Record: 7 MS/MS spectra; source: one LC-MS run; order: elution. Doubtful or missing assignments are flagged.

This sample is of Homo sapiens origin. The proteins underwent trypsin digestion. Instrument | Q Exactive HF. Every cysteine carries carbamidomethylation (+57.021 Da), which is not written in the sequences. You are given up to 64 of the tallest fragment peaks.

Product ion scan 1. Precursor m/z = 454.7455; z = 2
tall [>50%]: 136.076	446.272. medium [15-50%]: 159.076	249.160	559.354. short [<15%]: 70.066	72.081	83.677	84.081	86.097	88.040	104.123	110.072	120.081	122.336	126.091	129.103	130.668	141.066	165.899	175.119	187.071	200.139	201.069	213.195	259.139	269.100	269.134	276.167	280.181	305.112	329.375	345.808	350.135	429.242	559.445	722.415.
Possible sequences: {"DAYLK[+42.0106]TR": 0.99}
Theoretical neutral mass: 907.4763 Da; Precursor mass error: +0.1 ppm; Species: Homo sapiens; Specificity: one end was not made by the enzyme
Peak identities: 175.119 is y1 | 276.167 is y2 | 446.272 is y3 | 559.354 is y4 | 280.181 is y4++ | 722.415 is y5 | 187.071 is b2 | 350.135 is b3 | 259.139 is y2-NH3 | 429.242 is y3-NH3 | 88.040 is a1 | 159.076 is a2 | 86.097 is imm L/I | 126.091 is imm K(ac)-NH3 | 136.076 is imm Y

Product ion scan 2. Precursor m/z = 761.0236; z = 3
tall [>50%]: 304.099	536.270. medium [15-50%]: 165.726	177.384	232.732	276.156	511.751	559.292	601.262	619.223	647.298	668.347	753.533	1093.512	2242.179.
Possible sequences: {"KLGEMWNNTAADDK[+42.0106]QPYEK at M+1": 0.40, "KLGEMWNN[+0.9840]TAADDK[+42.0106]QPYEK": 0.05, "KLGEMWN[+0.9840]NTAADDK[+42.0106]QPYEK": 0.05, "something unlisted": 0.50}
Peak identities for the first candidate: 276.156 is y2 | 536.270 is y4 | 559.292 is b5 | 647.298 is y5-NH3

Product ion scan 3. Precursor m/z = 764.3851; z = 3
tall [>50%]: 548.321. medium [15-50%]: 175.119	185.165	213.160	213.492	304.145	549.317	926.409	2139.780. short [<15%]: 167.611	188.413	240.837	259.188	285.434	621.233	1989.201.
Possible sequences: {"VLLLK[+42.0106]DAKEDDCGQDPYIR at M+1": 0.35, "VLLLKDAK[+42.0106]EDDCGQDPYIR at M+1": 0.25, "something unlisted": 0.40}
Peak identities for the first candidate: 175.119 is y1 | 548.321 is y4 | 926.409 is y15++ | 213.160 is b2 | 185.165 is a2

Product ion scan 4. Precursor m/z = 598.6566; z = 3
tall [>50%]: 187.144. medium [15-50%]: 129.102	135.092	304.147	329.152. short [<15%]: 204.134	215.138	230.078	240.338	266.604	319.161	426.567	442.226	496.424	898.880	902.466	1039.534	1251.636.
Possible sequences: {"TLDGGVLVHVQK[+42.0106]WDGK": 0.90}
Theoretical neutral mass: 1792.9472 Da; Precursor mass error: +0.4 ppm; Species: Homo sapiens; Specificity: one end was not made by the enzyme
Peak identities: 204.134 is y2 | 319.161 is y3 | 902.466 is y7 | 1039.534 is y8 | 215.138 is b2 | 129.102 is y1-H2O | 187.144 is a2 | 230.078 is int(DGG)

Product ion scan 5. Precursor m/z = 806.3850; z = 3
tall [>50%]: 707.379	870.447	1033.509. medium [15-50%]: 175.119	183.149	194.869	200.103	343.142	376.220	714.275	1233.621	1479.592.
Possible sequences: {"AQPTCPGAQLCTVYYASLNFR": 0.90}
Theoretical neutral mass: 2416.1304 Da; Precursor mass error: +1.2 ppm; Species: Homo sapiens; Specificity: one end was not made by the enzyme
Peak identities: 175.119 is y1 | 707.379 is y6 | 870.447 is y7 | 1033.509 is y8 | 1233.621 is y10 | 200.103 is b2

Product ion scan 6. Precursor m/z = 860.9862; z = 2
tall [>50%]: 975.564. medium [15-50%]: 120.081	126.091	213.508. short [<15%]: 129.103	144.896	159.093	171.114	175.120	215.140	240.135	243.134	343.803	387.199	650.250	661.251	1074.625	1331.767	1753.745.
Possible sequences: {"ELFSK[+42.0106]VPSLVGSFIR": 0.90}
Theoretical neutral mass: 1719.9560 Da; Precursor mass error: +1.1 ppm; Species: Homo sapiens; Specificity: one end was not made by the enzyme
Peak identities: 175.120 is y1 | 975.564 is y9 | 1074.625 is y10 | 1331.767 is y12 | 243.134 is b2 | 215.140 is a2 | 120.081 is imm F | 126.091 is imm K(ac)-NH3

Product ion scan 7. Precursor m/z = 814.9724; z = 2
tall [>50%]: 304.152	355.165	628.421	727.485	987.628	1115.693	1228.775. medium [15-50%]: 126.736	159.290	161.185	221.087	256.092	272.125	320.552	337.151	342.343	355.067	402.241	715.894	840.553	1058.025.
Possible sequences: {"EDGVLQFLVLLVAGR": 0.99}
Theoretical neutral mass: 1627.9297 Da; Precursor mass error: +0.3 ppm; Species: Homo sapiens; Specificity: one end was not made by the enzyme
Peak identities: 402.241 is y4 | 628.421 is y6 | 727.485 is y7 | 840.553 is y8 | 987.628 is y9 | 1115.693 is y10 | 1228.775 is y11 | 272.125 is int(DGV)